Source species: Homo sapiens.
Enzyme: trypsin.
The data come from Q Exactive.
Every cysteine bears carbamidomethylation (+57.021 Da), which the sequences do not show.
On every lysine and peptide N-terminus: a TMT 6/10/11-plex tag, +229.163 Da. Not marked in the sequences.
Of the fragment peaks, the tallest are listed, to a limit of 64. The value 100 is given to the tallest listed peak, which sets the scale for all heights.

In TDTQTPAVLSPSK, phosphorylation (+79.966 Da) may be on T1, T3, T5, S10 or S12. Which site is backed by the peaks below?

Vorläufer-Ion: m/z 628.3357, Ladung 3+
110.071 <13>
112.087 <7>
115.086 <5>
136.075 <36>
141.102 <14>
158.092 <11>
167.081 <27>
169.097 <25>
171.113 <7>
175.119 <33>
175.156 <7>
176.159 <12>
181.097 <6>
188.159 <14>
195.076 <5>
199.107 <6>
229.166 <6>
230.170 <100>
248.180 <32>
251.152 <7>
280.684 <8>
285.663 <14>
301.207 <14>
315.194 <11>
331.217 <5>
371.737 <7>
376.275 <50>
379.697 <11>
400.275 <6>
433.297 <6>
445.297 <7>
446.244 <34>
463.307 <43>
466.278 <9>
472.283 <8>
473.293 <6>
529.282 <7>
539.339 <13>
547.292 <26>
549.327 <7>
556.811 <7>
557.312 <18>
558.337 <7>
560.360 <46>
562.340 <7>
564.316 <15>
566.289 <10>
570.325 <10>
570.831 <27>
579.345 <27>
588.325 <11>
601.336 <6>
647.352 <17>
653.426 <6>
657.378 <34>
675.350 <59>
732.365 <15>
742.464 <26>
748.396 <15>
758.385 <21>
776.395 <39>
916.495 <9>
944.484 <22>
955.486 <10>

A modification at S10 accounts for y3++ at 280.684, y2+ at 463.307 and y3+ at 560.360, whereas one at S12 does not. The evidence from b5+ at 776.395 and b7+ at 944.484 fits S10 and not T5. The evidence from b3+ at 547.292, b4+ at 675.350 and b5+ at 776.395 fits S10 and not T3. It sits on S10: TDTQTPAVLS(ph)PSK.

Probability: 99%
Assignments:
230.17 → tag ion
280.68 → y3++
315.19 → y4-H3PO4++
331.22 → b1+
371.74 → y5-H3PO4++
376.28 → y1+
445.30 → y2-H2O+
446.24 → b2+
463.31 → y2+
529.28 → b3-H2O+
547.29 → b3+
560.36 → y3+
647.35 → a4+
675.35 → b4+
742.46 → y5-H3PO4+
758.39 → b5-H2O+
776.40 → b5+
916.50 → a7+
944.48 → b7+